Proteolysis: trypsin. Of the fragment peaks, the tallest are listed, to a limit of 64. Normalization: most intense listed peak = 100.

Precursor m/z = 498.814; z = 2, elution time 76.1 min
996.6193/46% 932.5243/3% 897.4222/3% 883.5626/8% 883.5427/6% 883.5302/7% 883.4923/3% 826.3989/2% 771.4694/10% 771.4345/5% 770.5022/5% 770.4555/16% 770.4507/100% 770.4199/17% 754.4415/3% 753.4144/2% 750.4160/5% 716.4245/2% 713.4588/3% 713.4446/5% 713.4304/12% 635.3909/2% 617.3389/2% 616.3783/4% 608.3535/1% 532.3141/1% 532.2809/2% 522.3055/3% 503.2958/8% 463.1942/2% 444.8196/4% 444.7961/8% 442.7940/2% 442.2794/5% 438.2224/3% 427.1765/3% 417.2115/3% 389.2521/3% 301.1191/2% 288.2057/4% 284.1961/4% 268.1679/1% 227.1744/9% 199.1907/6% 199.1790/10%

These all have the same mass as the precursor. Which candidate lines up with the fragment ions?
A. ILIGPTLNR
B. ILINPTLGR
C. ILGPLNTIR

C fits best. Matched b and y ions per candidate: 5 for A, 4 for B and 10 for C.

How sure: very strong
What each peak is:
199.1790	a2+
227.1744	b2+
268.1679	int LGP
284.1961	b3+
288.2057	y2+
389.2521	y3+
442.2794	y8++
503.2958	y4+
616.3783	y5+
713.4304	y6+
753.4144	y7-NH3+
770.4507	y7+
883.5302	y8+
996.6193	precursor+